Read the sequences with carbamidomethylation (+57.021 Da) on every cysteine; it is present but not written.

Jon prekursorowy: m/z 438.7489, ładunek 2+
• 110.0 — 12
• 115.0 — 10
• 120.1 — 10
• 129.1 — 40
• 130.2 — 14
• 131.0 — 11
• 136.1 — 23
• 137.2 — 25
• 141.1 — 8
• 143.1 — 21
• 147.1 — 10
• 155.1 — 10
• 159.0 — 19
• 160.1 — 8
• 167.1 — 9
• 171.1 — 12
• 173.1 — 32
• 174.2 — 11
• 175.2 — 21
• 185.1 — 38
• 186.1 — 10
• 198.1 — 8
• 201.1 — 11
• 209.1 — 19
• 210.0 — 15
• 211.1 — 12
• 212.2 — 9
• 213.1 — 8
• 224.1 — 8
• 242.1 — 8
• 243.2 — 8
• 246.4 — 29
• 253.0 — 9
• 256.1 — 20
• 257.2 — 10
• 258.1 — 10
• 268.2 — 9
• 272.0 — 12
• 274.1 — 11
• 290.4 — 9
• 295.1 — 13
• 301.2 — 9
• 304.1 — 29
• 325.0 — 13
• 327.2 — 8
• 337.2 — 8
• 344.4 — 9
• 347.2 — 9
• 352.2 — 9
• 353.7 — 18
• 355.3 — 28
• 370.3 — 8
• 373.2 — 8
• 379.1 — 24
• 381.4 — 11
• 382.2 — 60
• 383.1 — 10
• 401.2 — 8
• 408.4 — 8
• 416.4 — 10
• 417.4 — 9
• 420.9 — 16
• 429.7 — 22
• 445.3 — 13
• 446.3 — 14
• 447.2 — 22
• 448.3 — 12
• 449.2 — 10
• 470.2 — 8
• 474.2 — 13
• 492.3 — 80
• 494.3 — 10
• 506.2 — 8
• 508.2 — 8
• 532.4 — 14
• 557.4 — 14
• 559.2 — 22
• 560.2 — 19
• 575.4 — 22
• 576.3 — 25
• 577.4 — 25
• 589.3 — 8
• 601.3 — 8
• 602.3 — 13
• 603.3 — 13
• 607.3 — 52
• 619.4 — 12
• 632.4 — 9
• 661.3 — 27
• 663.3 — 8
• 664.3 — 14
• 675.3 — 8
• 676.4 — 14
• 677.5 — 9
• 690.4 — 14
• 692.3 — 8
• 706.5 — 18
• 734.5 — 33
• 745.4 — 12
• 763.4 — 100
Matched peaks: 185.1 (y1) | 256.1 (y2) | 355.3 (y3) | 492.3 (y4) | 607.3 (y5) | 706.5 (y6) | 763.4 (y7) | 382.2 (y7++) | 171.1 (b2) | 692.3 (b7) | 167.1 (y1-H2O) | 337.2 (y3-H2O) | 589.3 (y5-H2O) | 745.4 (y7-H2O) | 373.2 (y7-H2O++) | 143.1 (a2) | 242.1 (a3) | 429.7 (parent-H2O++) | 110.0 (H immonium)
Candidate peptides: {"IGVDHVAR(+10)": "near certain"}
Mods: a heavy SILAC label on R8
Formula: C31[13C]6H63N9[15N]4O11
Monoisotopic mass: 875.4853 Da
Explained intensity: 32%
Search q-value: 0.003
Protein: COP9 signalosome complex subunit 6 (COPS6, Q7L5N1)
Order not shown by the fragments: none

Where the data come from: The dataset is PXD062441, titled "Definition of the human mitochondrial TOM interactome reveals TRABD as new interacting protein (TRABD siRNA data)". Sample source (organism): Homo sapiens. Experimental condition: strain: HEK293 Flp-In T-REx; material: whole cell lysate; medium: SILAC DMEM high glucose with 10% dialyzed FBS; time: 72 h after siRNA transfection; silac mix: TRABD siRNA versus non-targeting siRNA. The sample was digested using trypsin. Instrument: Orbitrap Ascend (fragmentation by HCD). Fragment m/z values are accurate only to about 0.5.